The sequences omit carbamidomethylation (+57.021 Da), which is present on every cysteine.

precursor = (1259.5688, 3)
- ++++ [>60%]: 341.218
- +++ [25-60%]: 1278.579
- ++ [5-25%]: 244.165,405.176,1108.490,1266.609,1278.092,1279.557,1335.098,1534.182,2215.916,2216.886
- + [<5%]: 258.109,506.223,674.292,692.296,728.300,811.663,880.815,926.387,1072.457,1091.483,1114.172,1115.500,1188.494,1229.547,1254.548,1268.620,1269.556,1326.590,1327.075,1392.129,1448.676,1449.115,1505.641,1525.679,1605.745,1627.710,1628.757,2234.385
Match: TSSFTWGNNINPNNSSGWDESSKPTPSQGWGDPPK (very likely)
Mods: none
Formula: C164H234N46O58
Protein: Trinucleotide repeat-containing gene 6A protein (TNRC6A, Q8NDV7)
Location: 893-927
Protein's organism: Homo sapiens
Measured neutral mass: 3775.685 Da
Fragment matches: y(2) at 244.165 | y(3) at 341.218 | y(12) at 1266.609 | y(21)^2 at 1115.500 | y(23)^2 at 1229.547 | y(24)^2 at 1278.092 | y(25)^2 at 1335.098 | y(27)^2 at 1448.676 | y(29)^2 at 1534.182 | b(10) at 1108.490 | y(24)-NH3^2 at 1269.556 | y(25)-NH3^2 at 1326.590 | y(29)-NH3^2 at 1525.679 | b(3)-H2O at 258.109 | b(4)-H2O at 405.176 | b(5)-H2O at 506.223 | b(6)-H2O at 692.296 | b(10)-NH3 at 1091.483

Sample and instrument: Source species: Homo sapiens. Experimental condition: strain: HEK293T; medium: DMEM with 10% fetal calf serum and 2 mM glutamine; method: Q Exactive, HCD, label-free. Digestion of the proteins employed trypsin. Dissociation method: HCD.